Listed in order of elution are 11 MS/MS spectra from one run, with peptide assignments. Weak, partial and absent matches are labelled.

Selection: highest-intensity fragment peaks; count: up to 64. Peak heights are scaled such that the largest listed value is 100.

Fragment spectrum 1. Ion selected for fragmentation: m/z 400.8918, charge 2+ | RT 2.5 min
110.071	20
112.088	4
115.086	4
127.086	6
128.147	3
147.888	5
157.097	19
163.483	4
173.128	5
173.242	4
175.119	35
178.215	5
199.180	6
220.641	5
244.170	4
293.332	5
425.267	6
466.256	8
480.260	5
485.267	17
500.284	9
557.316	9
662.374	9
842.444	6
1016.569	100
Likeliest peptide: unassigned

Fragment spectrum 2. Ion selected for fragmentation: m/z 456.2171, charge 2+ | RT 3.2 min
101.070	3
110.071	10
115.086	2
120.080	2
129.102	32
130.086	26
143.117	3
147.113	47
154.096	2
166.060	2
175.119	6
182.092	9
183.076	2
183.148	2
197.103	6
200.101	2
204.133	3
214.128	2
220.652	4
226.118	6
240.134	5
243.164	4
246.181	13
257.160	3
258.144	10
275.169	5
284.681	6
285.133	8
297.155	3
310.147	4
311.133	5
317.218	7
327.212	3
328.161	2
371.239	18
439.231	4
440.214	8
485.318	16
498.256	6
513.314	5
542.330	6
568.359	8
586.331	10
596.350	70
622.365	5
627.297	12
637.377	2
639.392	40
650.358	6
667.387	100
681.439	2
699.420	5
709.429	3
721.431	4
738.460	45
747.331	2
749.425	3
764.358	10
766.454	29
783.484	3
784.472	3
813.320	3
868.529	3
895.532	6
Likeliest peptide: unknown

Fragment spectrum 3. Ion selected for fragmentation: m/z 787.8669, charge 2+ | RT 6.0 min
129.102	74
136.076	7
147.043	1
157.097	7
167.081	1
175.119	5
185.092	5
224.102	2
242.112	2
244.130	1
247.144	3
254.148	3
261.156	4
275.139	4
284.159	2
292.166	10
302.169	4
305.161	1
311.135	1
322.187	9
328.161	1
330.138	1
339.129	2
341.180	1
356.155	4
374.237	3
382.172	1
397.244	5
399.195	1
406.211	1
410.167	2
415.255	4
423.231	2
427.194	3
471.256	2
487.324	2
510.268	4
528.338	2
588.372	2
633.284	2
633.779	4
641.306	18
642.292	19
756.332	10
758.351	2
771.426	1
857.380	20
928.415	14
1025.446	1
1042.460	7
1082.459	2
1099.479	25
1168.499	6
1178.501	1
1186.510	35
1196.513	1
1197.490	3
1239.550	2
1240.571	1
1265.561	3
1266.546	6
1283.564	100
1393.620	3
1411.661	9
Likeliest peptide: YKPSGNATDMSTFR
Confidence: secure, 99%
Fragment matches: 175.119 [y(1)]; 322.187 [y(2)]; 423.231 [y(3)]; 510.268 [y(4)]; 641.306 [y(5)]; 756.332 [y(6)]; 857.380 [y(7)]; 928.415 [y(8)]; 1042.460 [y(9)]; 1099.479 [y(10)]; 1186.510 [y(11)]; 1283.564 [y(12)]; 642.292 [y(12)^2]; 1411.661 [y(13)]; 292.166 [b(2)]; 305.161 [y(2)-NH3]; 406.211 [y(3)-NH3]; 1082.459 [y(10)-NH3]; 1168.499 [y(11)-H2O]; 1265.561 [y(12)-H2O]; 1266.546 [y(12)-NH3]; 633.284 [y(12)-H2O^2]; 633.779 [y(12)-NH3^2]; 275.139 [b(2)-NH3]; 157.097 [internal PS-CO]; 167.081 [internal PS-H2O]; 185.092 [internal PS]; 224.102 [internal PSG-H2O]; 242.112 [internal PSG]; 330.138 [internal SGNA]; 356.155 [internal PSGN]; 427.194 [internal PSGNA]; 136.076 [immonium Y]

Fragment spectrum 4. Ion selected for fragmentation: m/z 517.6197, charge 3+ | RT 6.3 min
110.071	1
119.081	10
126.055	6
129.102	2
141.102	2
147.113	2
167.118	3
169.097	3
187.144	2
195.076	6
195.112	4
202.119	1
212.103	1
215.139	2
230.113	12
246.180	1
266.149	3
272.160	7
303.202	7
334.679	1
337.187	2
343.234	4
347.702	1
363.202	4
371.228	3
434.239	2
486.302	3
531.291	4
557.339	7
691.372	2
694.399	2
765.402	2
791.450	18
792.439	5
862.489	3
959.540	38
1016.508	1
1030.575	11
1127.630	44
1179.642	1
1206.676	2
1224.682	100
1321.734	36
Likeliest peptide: not identified

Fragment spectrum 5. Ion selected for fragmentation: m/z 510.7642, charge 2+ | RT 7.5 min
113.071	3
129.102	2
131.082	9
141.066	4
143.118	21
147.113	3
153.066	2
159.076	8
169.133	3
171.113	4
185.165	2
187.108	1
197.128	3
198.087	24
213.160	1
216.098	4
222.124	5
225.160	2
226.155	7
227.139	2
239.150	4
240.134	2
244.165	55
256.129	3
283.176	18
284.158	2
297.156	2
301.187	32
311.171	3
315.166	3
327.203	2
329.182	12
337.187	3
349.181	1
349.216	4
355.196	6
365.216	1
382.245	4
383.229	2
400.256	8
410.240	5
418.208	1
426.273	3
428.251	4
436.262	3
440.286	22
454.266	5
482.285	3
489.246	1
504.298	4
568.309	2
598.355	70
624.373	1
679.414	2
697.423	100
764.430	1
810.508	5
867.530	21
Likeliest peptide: no confident match

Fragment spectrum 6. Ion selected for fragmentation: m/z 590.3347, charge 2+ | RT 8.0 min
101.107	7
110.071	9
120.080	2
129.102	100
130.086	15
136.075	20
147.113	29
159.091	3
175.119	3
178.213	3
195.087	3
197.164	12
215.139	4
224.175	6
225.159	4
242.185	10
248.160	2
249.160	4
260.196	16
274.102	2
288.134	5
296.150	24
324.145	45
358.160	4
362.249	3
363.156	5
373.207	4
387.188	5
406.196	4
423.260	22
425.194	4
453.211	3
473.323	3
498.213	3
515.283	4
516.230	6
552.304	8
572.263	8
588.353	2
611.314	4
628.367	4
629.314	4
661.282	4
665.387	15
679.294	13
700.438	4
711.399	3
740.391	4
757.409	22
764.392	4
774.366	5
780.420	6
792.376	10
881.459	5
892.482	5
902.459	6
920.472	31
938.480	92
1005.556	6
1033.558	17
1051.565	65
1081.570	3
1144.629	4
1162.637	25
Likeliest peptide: KEEEYIKLK
Confidence: probable, 95%
Fragment matches: 147.113 [y(1)]; 260.196 [y(2)]; 1051.565 [y(8)]; 387.188 [b(3)]; 516.230 [b(4)]; 679.294 [b(5)]; 792.376 [b(6)]; 920.472 [b(7)]; 1033.558 [b(8)]; 129.102 [y(1)-H2O]; 130.086 [y(1)-NH3]; 242.185 [y(2)-H2O]; 661.282 [b(5)-H2O]; 774.366 [b(6)-H2O]; 902.459 [b(7)-H2O]; 101.107 [a(1)]; 892.482 [a(7)]; 1005.556 [a(8)]; 406.196 [internal EYI]; 136.075 [immonium Y]

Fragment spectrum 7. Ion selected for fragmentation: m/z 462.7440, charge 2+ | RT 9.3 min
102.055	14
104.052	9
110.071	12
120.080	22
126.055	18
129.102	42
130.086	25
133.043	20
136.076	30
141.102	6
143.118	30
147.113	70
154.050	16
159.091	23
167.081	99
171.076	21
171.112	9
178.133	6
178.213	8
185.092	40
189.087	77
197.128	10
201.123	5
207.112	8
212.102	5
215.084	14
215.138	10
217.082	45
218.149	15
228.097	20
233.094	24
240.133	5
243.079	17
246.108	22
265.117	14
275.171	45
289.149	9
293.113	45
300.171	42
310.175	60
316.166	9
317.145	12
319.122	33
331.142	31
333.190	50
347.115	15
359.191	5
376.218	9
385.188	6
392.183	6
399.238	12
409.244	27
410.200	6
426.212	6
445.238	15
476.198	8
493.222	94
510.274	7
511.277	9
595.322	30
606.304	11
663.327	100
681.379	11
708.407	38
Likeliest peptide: SELWVYK
Confidence: favoured, 65%
Not ruled out: TDLWVYK - outside chance, 25%
Fragment matches under the best match: 147.113 [y(1)]; 310.175 [y(2)]; 409.244 [y(3)]; 595.322 [y(4)]; 708.407 [y(5)]; 217.082 [b(2)]; 129.102 [y(1)-H2O]; 130.086 [y(1)-NH3]; 189.087 [a(2)]; 399.238 [internal LWV]; 102.055 [immonium E]; 136.076 [immonium Y]; 159.091 [immonium W]

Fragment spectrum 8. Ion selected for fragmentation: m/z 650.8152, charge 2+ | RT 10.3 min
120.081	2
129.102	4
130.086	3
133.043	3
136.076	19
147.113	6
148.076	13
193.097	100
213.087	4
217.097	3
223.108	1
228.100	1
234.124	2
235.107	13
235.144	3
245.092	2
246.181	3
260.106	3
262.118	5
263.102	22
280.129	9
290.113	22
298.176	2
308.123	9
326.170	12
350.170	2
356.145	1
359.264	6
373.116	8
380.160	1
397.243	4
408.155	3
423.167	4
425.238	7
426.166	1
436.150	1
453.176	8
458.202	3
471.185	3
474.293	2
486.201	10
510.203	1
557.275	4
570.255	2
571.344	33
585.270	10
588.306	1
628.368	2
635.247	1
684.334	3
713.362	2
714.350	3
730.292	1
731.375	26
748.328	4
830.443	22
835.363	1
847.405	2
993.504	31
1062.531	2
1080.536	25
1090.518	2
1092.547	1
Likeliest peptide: unassigned

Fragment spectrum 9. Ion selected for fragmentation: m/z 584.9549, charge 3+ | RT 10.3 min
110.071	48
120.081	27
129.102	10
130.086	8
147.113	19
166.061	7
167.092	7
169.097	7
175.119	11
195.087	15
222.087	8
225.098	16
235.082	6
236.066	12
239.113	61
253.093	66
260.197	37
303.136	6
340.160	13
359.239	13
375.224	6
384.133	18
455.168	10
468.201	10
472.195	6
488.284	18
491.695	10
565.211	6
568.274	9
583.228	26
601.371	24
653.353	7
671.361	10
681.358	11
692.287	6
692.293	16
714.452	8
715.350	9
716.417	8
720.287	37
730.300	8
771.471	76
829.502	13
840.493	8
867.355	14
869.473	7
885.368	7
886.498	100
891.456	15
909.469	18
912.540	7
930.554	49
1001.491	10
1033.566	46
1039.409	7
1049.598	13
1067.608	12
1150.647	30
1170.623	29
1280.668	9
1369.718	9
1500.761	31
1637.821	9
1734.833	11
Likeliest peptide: unidentified

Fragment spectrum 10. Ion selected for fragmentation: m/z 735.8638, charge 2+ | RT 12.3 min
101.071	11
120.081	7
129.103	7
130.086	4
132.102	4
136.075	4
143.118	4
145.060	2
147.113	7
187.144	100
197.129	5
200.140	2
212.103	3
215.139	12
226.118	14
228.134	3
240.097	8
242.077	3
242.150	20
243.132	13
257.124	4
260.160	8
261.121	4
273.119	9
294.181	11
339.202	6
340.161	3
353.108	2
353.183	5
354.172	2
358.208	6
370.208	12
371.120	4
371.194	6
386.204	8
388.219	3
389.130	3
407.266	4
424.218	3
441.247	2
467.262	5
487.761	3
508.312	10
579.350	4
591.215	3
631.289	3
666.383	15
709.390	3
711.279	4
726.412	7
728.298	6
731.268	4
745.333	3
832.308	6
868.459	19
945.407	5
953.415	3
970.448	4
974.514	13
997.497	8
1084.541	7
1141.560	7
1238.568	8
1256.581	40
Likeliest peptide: unassigned

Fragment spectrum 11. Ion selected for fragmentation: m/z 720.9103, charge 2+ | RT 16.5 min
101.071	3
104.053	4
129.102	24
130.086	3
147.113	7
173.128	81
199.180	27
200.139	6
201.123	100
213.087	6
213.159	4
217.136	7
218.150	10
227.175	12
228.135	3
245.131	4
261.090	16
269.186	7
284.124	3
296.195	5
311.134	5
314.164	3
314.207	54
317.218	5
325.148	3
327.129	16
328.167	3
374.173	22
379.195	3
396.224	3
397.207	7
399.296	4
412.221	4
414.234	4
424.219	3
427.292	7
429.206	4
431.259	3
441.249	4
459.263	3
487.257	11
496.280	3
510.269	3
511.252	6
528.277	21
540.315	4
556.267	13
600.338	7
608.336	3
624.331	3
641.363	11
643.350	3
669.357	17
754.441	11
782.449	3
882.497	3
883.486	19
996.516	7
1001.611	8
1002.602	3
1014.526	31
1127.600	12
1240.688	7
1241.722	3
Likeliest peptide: no peptide assigned

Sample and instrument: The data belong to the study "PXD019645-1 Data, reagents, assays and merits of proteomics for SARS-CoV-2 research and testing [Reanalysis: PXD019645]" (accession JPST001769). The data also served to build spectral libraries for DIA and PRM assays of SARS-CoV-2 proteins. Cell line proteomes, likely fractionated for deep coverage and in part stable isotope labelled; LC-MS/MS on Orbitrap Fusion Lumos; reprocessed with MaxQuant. enzyme=trypsin. Measured on Orbitrap Fusion Lumos.